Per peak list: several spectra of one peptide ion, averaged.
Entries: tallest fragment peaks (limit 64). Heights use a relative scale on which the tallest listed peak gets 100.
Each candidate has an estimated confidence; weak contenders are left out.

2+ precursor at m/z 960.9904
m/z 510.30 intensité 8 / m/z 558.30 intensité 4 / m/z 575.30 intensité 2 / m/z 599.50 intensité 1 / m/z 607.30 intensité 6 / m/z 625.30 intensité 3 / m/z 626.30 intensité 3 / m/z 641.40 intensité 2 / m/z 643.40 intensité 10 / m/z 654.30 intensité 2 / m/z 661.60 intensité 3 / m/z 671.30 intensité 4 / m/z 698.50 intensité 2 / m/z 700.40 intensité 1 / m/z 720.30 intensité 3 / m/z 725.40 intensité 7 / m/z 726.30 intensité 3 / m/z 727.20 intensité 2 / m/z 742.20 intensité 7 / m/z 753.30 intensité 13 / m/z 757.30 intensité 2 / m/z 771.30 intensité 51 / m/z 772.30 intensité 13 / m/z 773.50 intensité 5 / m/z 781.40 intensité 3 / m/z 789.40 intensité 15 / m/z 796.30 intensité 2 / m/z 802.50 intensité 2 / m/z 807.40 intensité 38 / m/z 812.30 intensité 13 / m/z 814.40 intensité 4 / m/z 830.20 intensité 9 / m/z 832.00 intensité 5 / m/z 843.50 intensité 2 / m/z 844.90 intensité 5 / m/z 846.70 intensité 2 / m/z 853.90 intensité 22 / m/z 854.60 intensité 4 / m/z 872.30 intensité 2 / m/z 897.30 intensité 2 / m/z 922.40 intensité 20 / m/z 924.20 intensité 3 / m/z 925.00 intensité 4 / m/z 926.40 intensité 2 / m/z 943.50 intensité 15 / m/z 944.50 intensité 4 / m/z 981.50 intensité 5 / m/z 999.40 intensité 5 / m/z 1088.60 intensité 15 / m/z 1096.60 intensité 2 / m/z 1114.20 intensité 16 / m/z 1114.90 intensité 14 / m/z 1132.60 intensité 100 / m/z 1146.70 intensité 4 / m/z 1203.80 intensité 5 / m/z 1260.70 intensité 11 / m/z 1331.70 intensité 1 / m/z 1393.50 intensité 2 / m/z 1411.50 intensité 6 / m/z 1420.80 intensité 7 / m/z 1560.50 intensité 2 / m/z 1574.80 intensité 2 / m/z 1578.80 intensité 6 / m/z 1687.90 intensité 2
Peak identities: y4+ at 510.30, b6-H2O+ at 643.40, b7-H2O+ at 700.40, b8-H2O+ at 771.30, b8+ at 789.40, y7+ at 807.40, y16++ at 853.90, y8+ at 922.40, b10-H2O+ at 981.50, b10+ at 999.40, b11-H2O+ at 1096.60, y10+ at 1132.60, y11+ at 1203.80, y12+ at 1260.70, b14+ at 1411.50, y13+ at 1420.80, b15+ at 1574.80, y15+ at 1578.80, b16+ at 1687.90
Top candidate: TLQGTC(cam)GAPIDPSIYLSK (99%)
Chemical formula: C84H137N21O28S | Matched intensity: 59% | Cleavages seen: 11 of 17 | Taxon: Rattus norvegicus | Stretches of unproven order: T1-L2, G4-T5, P9-I10, P12-I14, S17-K18

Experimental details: Organism of origin: Rattus norvegicus. The spectra were recorded with CID fragmentation. MS2 resolution: low (0.5 m/z tolerance).